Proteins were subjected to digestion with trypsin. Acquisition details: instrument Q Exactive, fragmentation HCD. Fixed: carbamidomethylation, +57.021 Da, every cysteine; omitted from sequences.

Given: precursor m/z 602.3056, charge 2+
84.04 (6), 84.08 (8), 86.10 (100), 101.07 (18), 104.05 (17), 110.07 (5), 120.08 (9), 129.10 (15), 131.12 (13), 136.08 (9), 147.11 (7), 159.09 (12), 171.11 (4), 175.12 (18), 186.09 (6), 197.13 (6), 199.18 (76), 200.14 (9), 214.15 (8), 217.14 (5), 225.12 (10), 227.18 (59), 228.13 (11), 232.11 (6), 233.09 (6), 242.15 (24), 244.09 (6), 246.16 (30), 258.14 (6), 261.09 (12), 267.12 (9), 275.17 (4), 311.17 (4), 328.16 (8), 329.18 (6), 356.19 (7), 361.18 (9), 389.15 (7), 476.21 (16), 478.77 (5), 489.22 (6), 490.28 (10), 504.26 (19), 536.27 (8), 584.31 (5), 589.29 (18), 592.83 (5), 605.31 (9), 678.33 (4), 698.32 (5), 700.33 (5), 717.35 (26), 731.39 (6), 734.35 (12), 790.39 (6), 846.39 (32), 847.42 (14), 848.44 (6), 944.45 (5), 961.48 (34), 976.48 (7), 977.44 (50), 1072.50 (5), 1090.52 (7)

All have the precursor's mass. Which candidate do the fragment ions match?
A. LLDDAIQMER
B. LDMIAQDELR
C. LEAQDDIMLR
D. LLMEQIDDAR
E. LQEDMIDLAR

LLMEQIDDAR, listed as D. Matched b and y ions stand at 5 for A, 2 for B, 3 for C, 11 for D and 4 for E.

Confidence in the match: high, 99%
Peak annotations:
* 175.12 = y1
* 246.16 = y2
* 361.18 = y3
* 476.21 = y4
* 589.29 = y5
* 717.35 = y6
* 846.39 = y7
* 977.44 = y8
* 489.22 = y8(2+)
* 1090.52 = y9
* 227.18 = b2
* 700.33 = y6-NH3
* 1072.50 = y9-H2O
* 199.18 = a2
* 233.09 = int. ME-CO
* 261.09 = int. ME
* 389.15 = int. MEQ
* 84.04 = imm. E-H2O
* 86.10 = imm. L/I
* 101.07 = imm. Q
* 104.05 = imm. M
Likely also present: IQNLEDAMIR [z=2] - b2 242.15, y4 490.28, y5 605.31, y6 734.35, y8 961.48